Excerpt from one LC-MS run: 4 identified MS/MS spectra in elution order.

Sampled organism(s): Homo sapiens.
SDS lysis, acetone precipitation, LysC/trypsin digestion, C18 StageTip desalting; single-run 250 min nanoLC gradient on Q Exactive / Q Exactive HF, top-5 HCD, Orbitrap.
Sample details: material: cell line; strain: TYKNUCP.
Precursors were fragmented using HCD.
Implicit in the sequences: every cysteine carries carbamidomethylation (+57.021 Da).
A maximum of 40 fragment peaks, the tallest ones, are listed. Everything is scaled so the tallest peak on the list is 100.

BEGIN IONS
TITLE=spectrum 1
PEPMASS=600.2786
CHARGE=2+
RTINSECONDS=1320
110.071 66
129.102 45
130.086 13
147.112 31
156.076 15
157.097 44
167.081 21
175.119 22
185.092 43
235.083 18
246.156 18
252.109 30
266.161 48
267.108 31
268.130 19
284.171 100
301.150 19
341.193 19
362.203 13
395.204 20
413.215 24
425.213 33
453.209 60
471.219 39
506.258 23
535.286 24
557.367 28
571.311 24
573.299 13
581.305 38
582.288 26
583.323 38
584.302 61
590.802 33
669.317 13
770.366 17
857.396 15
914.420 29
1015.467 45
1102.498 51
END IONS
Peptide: PSTGSTYGSSQK
Confidence in the match: secure, 99%
Lower-ranked matches: none close
Modifications: none; Matched intensity: 33%; Order not fixed by the main ion series: G8-S9, S10-Q11
Peak assignments: 147.112: y1 | 362.203: y3 | 506.258: y5 | 669.317: y6 | 770.366: y7 | 857.396: y8 | 914.420: y9 | 1015.467: y10 | 1102.498: y11 | 185.092: b2 | 129.102: y1-H2O | 130.086: y1-NH3 | 167.081: b2-H2O | 268.130: b3-H2O | 157.097: a2

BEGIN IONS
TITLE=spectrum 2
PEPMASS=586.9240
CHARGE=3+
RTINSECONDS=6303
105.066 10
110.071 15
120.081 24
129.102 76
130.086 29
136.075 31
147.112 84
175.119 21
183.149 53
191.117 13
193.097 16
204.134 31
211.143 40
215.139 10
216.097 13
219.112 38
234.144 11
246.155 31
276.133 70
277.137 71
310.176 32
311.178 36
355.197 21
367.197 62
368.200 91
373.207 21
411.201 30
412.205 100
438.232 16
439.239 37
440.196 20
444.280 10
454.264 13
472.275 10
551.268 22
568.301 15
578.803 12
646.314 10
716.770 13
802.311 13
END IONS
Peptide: PLVQECMVHDCADGK
Confidence in the match: probable, 90%
Lower-ranked matches: none close
Modifications: only the fixed ones; Matched intensity: 28%; Order not fixed by the main ion series: P1-L2, V3-V8, H9-D13
Peak assignments: 147.112: y1 | 204.134: y2 | 802.311: y7 | 211.143: b2 | 129.102: y1-H2O | 130.086: y1-NH3 | 716.770: y12-NH3 2+ | 183.149: a2 | 110.071: immonium H

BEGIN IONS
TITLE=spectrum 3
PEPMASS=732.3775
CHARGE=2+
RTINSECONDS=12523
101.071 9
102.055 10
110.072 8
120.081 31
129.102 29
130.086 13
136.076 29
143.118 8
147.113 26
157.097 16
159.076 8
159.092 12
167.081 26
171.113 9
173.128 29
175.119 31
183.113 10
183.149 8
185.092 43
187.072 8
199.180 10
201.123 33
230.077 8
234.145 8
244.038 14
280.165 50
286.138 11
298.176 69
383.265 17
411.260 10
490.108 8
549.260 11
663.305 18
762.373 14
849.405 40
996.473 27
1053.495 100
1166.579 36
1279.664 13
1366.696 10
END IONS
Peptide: PSLLGFSVNASSER
Confidence in the match: secure, 99%
Lower-ranked matches: none close
Modifications: none; Matched intensity: 77%; Order not fixed by the main ion series: A10-E13
Peak assignments: 175.119: y1 | 549.260: y5 | 663.305: y6 | 762.373: y7 | 849.405: y8 | 996.473: y9 | 1053.495: y10 | 1166.579: y11 | 1279.664: y12 | 1366.696: y13 | 185.092: b2 | 298.176: b3 | 411.260: b4 | 167.081: b2-H2O | 280.165: b3-H2O | 157.097: a2 | 383.265: a4 | 143.118: int(LG-CO) | 159.076: int(AS) | 171.113: int(LG) | 173.128: int(SL-CO) | 183.113: int(SL-H2O) | 201.123: int(SL) | 102.055: immonium E | 120.081: immonium F

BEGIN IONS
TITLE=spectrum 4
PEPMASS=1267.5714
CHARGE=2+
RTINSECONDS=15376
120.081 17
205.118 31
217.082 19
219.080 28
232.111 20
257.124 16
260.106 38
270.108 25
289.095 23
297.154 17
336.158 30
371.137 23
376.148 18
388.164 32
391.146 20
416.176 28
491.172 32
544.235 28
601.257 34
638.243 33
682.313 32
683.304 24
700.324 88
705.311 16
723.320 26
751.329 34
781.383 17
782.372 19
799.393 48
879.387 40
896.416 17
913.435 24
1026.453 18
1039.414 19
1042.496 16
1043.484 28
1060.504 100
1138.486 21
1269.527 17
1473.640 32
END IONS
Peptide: DTAQQGVVNFPYDDFIQCVMSV picked at isotope +1
Confidence in the match: probable, 90%
Lower-ranked matches: none close
Modifications: only the fixed ones; Matched intensity: 84%; Order not fixed by the main ion series: D1-T2, A3-Q4, P11-I16, Q17-V19, S21-V22
Peak assignments: 205.118: y2 | 336.158: y3 | 723.320: y6 | 1473.640: y12 | 217.082: b2 | 416.176: b4 | 544.235: b5 | 601.257: b6 | 700.324: b7 | 799.393: b8 | 913.435: b9 | 1060.504: b10 | 705.311: y6-H2O | 270.108: b3-H2O | 682.313: b7-H2O | 683.304: b7-NH3 | 781.383: b8-H2O | 782.372: b8-NH3 | 896.416: b9-NH3 | 1042.496: b10-H2O | 1043.484: b10-NH3 | 219.080: int(MS) | 232.111: int(CV-CO) | 257.124: int(QQ) | 260.106: int(CV) | 289.095: int(QC) | 376.148: int(PYD) | 388.164: int(QCV) | 391.146: int(CVM) | 638.243: int(PYDDF) | 751.329: int(PYDDFI) | 120.081: immonium F